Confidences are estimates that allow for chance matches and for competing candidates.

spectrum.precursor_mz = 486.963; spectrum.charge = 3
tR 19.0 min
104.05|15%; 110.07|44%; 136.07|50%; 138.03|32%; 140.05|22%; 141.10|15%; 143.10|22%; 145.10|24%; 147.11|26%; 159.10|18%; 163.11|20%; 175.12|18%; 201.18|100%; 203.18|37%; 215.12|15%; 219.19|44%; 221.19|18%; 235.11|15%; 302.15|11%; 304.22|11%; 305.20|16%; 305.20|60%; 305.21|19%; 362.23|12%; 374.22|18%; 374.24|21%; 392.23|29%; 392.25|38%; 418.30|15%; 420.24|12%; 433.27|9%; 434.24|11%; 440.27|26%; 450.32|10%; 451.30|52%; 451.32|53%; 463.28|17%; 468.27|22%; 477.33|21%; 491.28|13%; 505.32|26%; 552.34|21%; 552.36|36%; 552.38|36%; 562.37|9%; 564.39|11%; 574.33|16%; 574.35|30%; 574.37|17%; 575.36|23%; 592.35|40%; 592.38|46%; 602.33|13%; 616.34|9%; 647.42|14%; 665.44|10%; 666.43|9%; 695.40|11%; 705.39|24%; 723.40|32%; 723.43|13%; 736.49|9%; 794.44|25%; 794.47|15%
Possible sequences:
#1 [iTRAQ8plex]-SLSMALTK[iTRAQ8plex] 0.99
Modifications: an iTRAQ 8-plex tag on the N-terminus and an iTRAQ 8-plex tag on K8 | Elemental formula: C50[13C]14H115N15[15N]2O18S | Bonds covered: 7 of 7 | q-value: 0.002 | Observed mass: 1457.867 Da
Peak labels:
451.32,y1
552.36,y2
665.44,y3
736.49,y4
392.25,b1
505.32,b2
592.35,b3
723.40,b4
794.44,b5
574.35,b3-H2O
705.39,b4-H2O
477.33,a2
695.40,a4
305.21,tag ion

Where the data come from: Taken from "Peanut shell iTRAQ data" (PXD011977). In terms of species, the sample is from Arachis hypogaea. Experimental condition: run type: fraction series; material: shell; extract: high-pH reversed-phase peptide fraction; itraq channels: mixed treatment conditions. Proteolysis: trypsin. MS used: TripleTOF 5600.